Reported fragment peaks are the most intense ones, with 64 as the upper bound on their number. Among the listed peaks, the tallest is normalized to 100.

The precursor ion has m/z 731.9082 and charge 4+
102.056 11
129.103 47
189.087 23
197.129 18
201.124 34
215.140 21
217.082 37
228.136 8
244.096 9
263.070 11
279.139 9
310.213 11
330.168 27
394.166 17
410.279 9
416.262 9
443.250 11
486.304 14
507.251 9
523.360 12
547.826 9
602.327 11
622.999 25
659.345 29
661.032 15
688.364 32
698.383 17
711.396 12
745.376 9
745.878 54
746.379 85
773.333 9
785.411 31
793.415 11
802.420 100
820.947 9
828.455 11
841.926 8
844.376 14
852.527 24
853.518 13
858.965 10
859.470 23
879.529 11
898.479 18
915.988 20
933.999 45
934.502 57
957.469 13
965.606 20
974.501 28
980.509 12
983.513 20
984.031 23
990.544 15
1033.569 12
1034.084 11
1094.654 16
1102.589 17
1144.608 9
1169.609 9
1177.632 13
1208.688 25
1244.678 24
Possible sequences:
1. SEIIKPLALENILDSSVKDLSGGELQR - 99%
Chemical formula: C127H218N34O44
Mass error: +5.8 ppm
Share of listed intensity explained: 56%
Bonds covered: 18 of 26
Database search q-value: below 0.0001
Source protein: RNase L inhibitor (MMP0382, Q6M089)
Location: 434-460
Residues the ladder does not order: S1-E2, P6-A8, S15-V17, G23-E24, L25-R27
Matched peaks:
102.056 11 Imm-E
129.103 47 ?
189.087 23 a2
197.129 18 ?
201.124 34 internal-LS
215.140 21 ?
217.082 37 b2
228.136 8 internal-NI
244.096 9 internal-EN
263.070 11 ?
279.139 9 ?
310.213 11 ?
330.168 27 b3
394.166 17 ?
410.279 9 internal-KPLA
416.262 9 y3
443.250 11 b4
486.304 14 ?
507.251 9 ?
523.360 12 ?
547.826 9 b10^2
602.327 11 y5
622.999 25 ?
659.345 29 y6
661.032 15 ?
688.364 32 y13^2
698.383 17 ?
711.396 12 ?
745.376 9 ?
745.878 54 y14^2
746.379 85 y7
773.333 9 ?
785.411 31 ?
793.415 11 y15-H2O^2
802.420 100 y15^2
820.947 9 ?
828.455 11 ?
841.926 8 ?
844.376 14 ?
852.527 24 b8
853.518 13 ?
858.965 10 y16^2
859.470 23 y8
879.529 11 ?
898.479 18 ?
915.988 20 y17^2
933.999 45 ?
934.502 57 ?
957.469 13 y9-NH3
965.606 20 b9
974.501 28 y9
980.509 12 y18^2
983.513 20 ?
984.031 23 ?
990.544 15 ?
1033.569 12 b19^2
1034.084 11 ?
1094.654 16 b10
1102.589 17 y10
1144.608 9 ?
1169.609 9 ?
1177.632 13 y22^2
1208.688 25 b11
1244.678 24 ?
Probably co-isolated: AATEEAAEALIDM(ox)L, 2+, precursor 732.35. Ions: y2 279.139, y3 394.166, y4 507.251, b8 773.333, b9 844.376

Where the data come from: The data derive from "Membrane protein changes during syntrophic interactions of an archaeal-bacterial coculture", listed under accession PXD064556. Species in the dataset: Nitratidesulfovibrio vulgaris str. Hildenborough and Methanococcus maripaludis S2. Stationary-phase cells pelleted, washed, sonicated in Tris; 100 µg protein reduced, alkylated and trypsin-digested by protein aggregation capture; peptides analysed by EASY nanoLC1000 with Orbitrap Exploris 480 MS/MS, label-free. Sample conditions: treatment: monoculture; material: whole cells; medium: CCMA medium, anaerobic, 37 °C; time: stationary phase. The protease used was trypsin. Instrument = Orbitrap Exploris 480; fragmentation = HCD.